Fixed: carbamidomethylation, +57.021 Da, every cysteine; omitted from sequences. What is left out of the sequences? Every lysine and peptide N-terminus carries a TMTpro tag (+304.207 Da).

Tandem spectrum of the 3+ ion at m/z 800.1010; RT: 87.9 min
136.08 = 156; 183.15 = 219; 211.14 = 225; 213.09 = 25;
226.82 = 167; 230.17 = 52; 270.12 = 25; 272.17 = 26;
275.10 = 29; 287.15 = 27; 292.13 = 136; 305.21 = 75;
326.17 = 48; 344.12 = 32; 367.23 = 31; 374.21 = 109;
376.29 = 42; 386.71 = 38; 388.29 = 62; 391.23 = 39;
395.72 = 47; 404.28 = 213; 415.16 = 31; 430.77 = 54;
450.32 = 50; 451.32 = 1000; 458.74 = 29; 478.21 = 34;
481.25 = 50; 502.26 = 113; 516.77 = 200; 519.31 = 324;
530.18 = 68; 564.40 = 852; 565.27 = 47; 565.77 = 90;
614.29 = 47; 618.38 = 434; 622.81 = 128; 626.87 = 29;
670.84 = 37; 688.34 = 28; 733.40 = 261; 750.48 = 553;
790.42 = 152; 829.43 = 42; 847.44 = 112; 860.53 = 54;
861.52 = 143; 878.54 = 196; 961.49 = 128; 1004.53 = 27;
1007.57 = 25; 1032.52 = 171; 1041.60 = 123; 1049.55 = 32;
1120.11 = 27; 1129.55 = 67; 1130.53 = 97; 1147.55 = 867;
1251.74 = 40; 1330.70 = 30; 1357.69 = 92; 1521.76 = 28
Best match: VDVN(+0.98)GGNADPLYQWLK (near certain, 99%)
Elemental formula: C97[13C]14H170N22[15N]4O32
Monoisotopic mass: 2397.2826 Da
Organism: Bdellovibrio bacteriovorus
Measured neutral mass: 2397.281 Da
Fragment matches:
451.32 → y1
564.40 → y2
750.48 → y3
878.54 → y4
1041.60 → y5
1251.74 → y7
404.28 → b1
519.31 → b2
618.38 → b3
733.40 → b4
790.42 → b5
847.44 → b6
961.49 → b7
1032.52 → b8
1147.55 → b9
1357.69 → b11
367.23 → y3-NH3++
860.53 → y4-H2O
861.52 → y4-NH3
829.43 → b6-H2O
1129.55 → b9-H2O
1130.53 → b9-NH3
376.29 → a1
1004.53 → a8
183.15 → int. PL-CO
211.14 → int. PL
213.09 → int. DP
292.13 → int. YQ
326.17 → int. DPL
344.12 → int. N(+0.98)GGN
374.21 → int. PLY
478.21 → int. YQW
502.26 → int. PLYQ
688.34 → int. PLYQW
136.08 → Y immonium
305.21 → tag ion

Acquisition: The digestion used trypsin. Instrument of acquisition: Orbitrap Fusion Lumos.